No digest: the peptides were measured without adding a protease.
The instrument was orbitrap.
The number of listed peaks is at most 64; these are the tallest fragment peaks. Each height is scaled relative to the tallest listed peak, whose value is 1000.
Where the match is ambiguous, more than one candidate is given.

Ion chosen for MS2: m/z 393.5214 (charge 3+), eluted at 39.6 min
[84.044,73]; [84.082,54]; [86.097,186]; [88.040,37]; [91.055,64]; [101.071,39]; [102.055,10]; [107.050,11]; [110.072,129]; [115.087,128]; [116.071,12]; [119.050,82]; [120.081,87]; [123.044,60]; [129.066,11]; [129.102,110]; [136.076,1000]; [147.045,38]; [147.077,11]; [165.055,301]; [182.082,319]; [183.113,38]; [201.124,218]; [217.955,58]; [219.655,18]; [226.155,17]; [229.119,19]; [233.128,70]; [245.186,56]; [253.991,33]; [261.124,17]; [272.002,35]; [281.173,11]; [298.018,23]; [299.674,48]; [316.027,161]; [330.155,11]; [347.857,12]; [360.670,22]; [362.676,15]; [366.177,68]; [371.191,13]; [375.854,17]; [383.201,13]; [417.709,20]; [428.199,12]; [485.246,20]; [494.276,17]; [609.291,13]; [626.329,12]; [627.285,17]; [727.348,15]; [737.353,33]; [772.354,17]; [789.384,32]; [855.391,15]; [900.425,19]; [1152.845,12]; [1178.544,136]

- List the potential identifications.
  DIHKDQPYY
Confidence: very strong

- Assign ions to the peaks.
  y1 +Y (182.082), b2 +DI (229.119), b3 +H (366.177), b4 +K (494.276), b5 +D (609.291), b6 +Q (737.353), b7(2+) +P (417.709), b6-17(2+) (360.670), a1 (88.040), a2 (201.124), precursor (1178.544), int. PY-28 (233.128), int. PY (261.124), immonium Q-17 (84.044), immonium K-17 (84.082), immonium L/I (86.097), immonium Q (101.071), immonium H (110.072), immonium Y (136.076)

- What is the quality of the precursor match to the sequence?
  Computed m/z 393.5207, giving +1.7 ppm error.

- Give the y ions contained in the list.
  y1.